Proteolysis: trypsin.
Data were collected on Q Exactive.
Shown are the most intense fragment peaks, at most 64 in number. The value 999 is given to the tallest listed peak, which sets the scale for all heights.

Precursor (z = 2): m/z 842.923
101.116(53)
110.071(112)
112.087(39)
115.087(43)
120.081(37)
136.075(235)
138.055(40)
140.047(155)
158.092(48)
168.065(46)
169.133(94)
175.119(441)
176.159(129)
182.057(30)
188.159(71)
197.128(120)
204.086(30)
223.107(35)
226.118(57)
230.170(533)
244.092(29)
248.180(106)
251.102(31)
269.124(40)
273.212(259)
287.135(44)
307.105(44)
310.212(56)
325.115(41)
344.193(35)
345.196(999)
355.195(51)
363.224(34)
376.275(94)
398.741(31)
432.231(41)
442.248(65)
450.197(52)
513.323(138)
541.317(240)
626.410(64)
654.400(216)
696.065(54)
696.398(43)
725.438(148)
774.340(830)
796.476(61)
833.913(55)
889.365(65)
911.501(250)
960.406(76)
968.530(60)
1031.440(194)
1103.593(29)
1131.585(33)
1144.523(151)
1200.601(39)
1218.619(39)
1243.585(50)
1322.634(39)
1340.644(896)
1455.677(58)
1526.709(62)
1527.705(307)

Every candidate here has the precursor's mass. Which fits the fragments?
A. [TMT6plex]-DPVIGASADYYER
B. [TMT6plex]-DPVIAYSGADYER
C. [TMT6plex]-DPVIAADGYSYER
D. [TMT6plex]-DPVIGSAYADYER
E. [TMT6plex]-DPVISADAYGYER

Answer: C

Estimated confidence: 99%
Ions assigned: y1 +R (175.119), y6 (774.340), y7 +D (889.365), y8 +A (960.406), y9 +A (1031.440), y10 +I (1144.523), y11 +V (1243.585), y12 +P (1340.644), b1 +[TMT6plex]-D (345.196), b2 +P (442.248), b3 +V (541.317), b4 +I (654.400), b5 +A (725.438), b6 +A (796.476), b7 +D (911.501), b8 +G (968.530), b9 +Y (1131.585), b10 +S (1218.619), y1-NH3 (158.092), y2-NH3 (287.135), y3-NH3 (450.197), y12-H2O (1322.634), b10-H2O (1200.601), a3 (513.323), a4 (626.410), a9 (1103.593), parent-H2O++ (833.913), internal-PV-CO (169.133), internal-PV (197.128), internal-YS-CO (223.107), internal-ADG (244.092), internal-YS (251.102), internal-PVI (310.212), immonium R-NH3 (112.087), immonium Y (136.075), cleaved tag (230.170)